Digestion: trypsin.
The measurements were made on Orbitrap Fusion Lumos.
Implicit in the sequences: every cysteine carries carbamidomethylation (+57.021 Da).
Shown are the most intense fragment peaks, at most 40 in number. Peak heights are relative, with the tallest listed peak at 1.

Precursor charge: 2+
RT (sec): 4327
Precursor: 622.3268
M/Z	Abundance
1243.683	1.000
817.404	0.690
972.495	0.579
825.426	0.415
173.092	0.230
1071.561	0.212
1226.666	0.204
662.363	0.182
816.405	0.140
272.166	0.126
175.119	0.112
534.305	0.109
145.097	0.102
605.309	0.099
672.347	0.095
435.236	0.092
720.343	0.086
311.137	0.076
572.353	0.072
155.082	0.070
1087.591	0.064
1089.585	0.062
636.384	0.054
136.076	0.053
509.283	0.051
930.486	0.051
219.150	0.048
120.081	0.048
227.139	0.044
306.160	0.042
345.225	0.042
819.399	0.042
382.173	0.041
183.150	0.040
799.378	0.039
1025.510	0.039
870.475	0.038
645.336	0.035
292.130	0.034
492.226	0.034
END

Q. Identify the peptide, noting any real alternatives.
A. TAVFYQVYPR
Probability correct: 0.99
Competing matches: none in contention

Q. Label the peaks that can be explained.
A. 120.081 imm. F, 136.076 imm. Y, 145.097 a2, 155.082 b2-H2O, 173.092 b2, 175.119 y1, 292.130 internal-YQ, 311.137 internal-FY, 435.236 y3, 534.305 y4, 645.336 y5-NH3, 662.363 y5, 825.426 y6, 1071.561 y8

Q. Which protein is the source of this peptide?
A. alpha-glucosidase (g.27198, A0A1B6EIG7, Cuerna arida), residues 30 to 39; it is shared, with other genes numbering 4.

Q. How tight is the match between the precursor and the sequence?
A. Expected m/z 622.3271; deviation -0.5 ppm.